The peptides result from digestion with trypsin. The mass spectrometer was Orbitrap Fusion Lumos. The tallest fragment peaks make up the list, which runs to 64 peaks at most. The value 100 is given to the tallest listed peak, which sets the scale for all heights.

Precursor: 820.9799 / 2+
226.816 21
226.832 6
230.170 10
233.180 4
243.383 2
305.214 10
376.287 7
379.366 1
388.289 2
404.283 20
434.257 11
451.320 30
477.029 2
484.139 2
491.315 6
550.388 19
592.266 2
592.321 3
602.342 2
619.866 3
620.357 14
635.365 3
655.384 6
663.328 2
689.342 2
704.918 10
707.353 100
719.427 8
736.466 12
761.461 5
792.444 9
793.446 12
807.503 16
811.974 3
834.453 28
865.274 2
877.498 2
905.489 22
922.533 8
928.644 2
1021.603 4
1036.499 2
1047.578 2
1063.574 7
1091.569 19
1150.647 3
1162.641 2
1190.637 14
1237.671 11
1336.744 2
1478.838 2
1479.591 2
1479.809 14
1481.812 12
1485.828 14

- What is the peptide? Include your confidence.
  (+304.21)-VSEVDEAK(+304.21)R
How sure: 90%
Alternatives: (+304.21)-VSEVDAEK(+304.21)R (confidence 5%)
The order of two neighbouring residues is in doubt.

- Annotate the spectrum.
  305.21	whole tag
376.29	a1
404.28	b1
491.32	b2
602.34	b3-H2O
620.36	b3
719.43	b4
807.50	y4
811.97	parent-H2O^2+
834.45	b5
922.53	y5
1021.60	y6
1150.65	y7
1237.67	y8

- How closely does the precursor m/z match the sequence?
  By calculation the m/z is 820.9768, which means an error of +3.8 ppm.

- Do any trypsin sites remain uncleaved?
  1 in total, after K8.